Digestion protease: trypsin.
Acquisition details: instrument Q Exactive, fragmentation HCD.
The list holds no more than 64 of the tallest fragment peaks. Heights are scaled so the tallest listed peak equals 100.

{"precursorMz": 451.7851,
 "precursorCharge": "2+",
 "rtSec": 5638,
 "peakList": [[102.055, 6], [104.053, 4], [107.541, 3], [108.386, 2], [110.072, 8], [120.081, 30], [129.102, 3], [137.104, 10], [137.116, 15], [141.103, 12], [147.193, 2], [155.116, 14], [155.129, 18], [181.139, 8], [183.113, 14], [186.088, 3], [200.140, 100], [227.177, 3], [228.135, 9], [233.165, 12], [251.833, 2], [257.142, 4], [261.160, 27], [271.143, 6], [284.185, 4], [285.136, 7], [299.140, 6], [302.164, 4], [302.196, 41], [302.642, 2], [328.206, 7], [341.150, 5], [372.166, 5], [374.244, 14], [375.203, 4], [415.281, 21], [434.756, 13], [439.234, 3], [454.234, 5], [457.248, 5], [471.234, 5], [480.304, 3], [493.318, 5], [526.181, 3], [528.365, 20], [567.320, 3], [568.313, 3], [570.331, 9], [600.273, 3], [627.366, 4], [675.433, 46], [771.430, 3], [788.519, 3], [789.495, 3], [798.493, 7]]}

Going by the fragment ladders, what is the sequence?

For the precursor at m/z 451.7851 in charge state 2+, the neutral mass is 901.556 Da.

y-ion series, C-terminus onward, starting at 19.018 (water plus a proton):
y1 155.129: +136.111 = K(+8.01)
y2 302.196: +147.067 = F
y3 415.281: +113.085 = L/I
y4 528.365: +113.084 = L/I
y5 675.433: +147.068 = F
y6 788.519: +113.086 = L/I
From: last y ion; to: whole peptide (MH+); difference: 114.04 = N

b-ion ladder, read starting at the N-terminus, from a single proton (1.007):
b2 228.135: +227.128 = a gap that may be A + R, or L/I + N, or Q + V (this step gives no order)
b3 375.203: +147.068 = F

Sequence matched: NIFLLFK[+8.0142] (theoretical mass 901.552 Da). The mass differences alone cannot distinguish L from I.

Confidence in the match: 0.99
Ion assignments: 155.129 -> y1, 302.196 -> y2, 415.281 -> y3, 528.365 -> y4, 675.433 -> y5, 788.519 -> y6, 228.135 -> b2, 375.203 -> b3, 137.116 -> y1-H2O, 284.185 -> y2-H2O, 200.140 -> a2, 227.177 -> internal LL, 233.165 -> internal IF-CO, 261.160 -> internal IF, 374.244 -> internal IFL, 120.081 -> F immonium